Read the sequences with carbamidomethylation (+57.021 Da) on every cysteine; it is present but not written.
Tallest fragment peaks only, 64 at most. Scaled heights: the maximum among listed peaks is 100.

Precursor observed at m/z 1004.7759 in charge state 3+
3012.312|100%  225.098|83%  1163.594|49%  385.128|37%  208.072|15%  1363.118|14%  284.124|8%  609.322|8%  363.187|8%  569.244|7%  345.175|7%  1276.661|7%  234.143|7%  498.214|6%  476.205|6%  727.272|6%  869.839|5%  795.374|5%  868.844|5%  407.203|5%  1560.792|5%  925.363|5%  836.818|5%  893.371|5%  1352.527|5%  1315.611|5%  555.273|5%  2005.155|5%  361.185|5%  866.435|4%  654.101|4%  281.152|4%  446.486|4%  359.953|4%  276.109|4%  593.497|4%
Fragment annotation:
225.098 b2
234.143 y2
284.124 int(PAD)
345.175 y3-18
363.187 y3
385.128 b3
498.214 b4
555.273 int(PSLAAD)
569.244 b5
609.322 y5
727.272 b12(2+)
795.374 y7
866.435 y8
868.844 b15(2+)
925.363 b16(2+)
1163.594 y11
1276.661 y12
3012.312 p
Potential peptides:
1) SHCIAEVENDEM(+15.99)PADLPSLAADFVESK plus a sodium ion in place of a proton (+21.982 Da), site not determined, 40%
Observed mass: 3011.306 Da

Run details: The sample originates from Homo sapiens. CSF 50 ul, RapigestSF denaturation, DTT reduction, IAM alkylation, overnight trypsin digestion, desalting; nanoLC (EASY-nLC 1000) Q Exactive Plus, 120 min gradient, DDA HCD. Experimental condition: material: cerebrospinal fluid. Protease for the digest: trypsin. Fragment m/z values are singly charged equivalents where a charge could be assigned, and as recorded otherwise.